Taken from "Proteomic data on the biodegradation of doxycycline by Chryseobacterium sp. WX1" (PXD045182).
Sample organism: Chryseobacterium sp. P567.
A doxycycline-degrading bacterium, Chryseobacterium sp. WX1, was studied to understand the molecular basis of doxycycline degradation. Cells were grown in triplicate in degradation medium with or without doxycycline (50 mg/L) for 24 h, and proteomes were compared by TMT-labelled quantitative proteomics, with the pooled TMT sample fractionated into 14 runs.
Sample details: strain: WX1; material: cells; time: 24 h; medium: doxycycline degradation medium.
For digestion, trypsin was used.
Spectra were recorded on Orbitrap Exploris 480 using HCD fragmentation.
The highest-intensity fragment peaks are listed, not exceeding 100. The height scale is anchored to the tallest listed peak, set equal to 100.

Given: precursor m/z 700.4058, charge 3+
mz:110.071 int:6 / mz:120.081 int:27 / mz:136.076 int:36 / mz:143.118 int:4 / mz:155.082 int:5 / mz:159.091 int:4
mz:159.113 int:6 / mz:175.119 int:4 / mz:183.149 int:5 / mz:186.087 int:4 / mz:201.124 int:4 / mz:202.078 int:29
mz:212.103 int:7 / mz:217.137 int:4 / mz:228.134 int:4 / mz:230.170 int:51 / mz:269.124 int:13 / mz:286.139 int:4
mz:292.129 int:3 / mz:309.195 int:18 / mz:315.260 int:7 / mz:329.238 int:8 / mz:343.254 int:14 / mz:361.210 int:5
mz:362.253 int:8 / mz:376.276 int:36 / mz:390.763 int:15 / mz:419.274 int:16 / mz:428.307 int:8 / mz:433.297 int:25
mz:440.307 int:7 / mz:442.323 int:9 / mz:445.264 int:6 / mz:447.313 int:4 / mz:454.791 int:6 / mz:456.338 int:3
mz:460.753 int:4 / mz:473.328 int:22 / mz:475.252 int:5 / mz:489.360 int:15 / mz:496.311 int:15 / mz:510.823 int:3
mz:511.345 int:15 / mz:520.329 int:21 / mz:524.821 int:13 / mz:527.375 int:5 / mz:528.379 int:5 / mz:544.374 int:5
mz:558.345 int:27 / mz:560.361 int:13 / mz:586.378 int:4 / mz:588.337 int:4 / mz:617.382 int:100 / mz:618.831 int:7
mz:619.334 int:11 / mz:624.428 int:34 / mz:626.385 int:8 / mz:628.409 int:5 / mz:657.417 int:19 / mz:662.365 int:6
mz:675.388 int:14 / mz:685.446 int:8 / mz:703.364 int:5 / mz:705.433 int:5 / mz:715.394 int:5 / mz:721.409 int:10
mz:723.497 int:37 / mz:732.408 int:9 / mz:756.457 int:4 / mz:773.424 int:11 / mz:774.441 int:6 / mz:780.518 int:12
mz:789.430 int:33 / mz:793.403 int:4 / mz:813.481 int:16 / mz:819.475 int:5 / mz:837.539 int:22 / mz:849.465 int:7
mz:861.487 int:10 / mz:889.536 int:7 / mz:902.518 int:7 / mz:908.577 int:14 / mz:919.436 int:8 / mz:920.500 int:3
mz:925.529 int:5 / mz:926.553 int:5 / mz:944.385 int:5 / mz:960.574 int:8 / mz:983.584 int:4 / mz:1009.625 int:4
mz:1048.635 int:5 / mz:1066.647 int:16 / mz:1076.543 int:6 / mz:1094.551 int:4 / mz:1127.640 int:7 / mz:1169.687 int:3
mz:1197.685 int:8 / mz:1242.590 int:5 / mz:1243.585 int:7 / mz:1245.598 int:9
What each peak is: 617.382 = y4, 230.170 = whole tag, 723.497 = b5, 376.276 = y1, 624.428 = b4, 789.430 = y6, 433.297 = y2, 837.539 = b7, 520.329 = y3, 309.195 = y4++, 1066.647 = b10, 511.345 = b3, 908.577 = b8, 780.518 = b6, 732.408 = y5, 1197.685 = b11, 902.518 = y7, 440.307 = b2, 1048.635 = b10-H2O, 1009.625 = b9, 286.139 = int IGD, 186.087 = int GGA, 1169.687 = a11
Proposed peptide: (tmt)-PIALVGGATGMIGDPSGK(tmt)
ID confidence: 99%
Elemental formula: C87[13C]8H161N21[15N]2O27S | Mass error: +4.5 ppm | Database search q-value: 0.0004